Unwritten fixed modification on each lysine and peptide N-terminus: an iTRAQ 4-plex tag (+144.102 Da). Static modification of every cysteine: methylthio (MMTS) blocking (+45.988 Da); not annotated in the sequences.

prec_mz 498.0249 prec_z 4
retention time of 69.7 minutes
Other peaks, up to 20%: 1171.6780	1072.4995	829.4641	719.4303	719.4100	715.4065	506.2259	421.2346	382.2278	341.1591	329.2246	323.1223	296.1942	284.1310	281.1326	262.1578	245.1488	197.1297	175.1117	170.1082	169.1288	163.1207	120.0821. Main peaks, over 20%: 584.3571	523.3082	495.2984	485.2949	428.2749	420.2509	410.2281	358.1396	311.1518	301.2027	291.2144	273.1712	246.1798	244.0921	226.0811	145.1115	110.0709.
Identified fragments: Imm-H 110.0709, PV internal 197.1297, NE-H2O internal 226.0811, NE internal 244.0921, b3 2+ 262.1578, b1 273.1712, y1 291.2144, PVV internal 296.1942, a2 382.2278, b2 410.2281, y2 428.2749, y3 485.2949, b3 523.3082, y4 584.3571, y5 715.4065, b5 719.4303
Best match: QHIPVVVNENMVGHK
Estimated confidence: almost certain, 99%
Modifications: only the fixed ones
Bonds covered: 9 of 14
Neutral mass: 1988.070 Da
Residues whose order the peaks leave open: P4-V5, V6-N10

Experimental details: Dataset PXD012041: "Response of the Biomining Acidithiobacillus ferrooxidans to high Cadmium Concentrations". Species: Acidithiobacillus ferrooxidans ATCC 53993. Sample details: strain: ATCC 53993; material: cells; itraq mix: control (114), adapted to 100 mM CdSO4 (115), 60 min shock in 75 mM CdSO4 (116). Proteolysis was carried out with trypsin. Mass spectrometer used: TripleTOF 5600.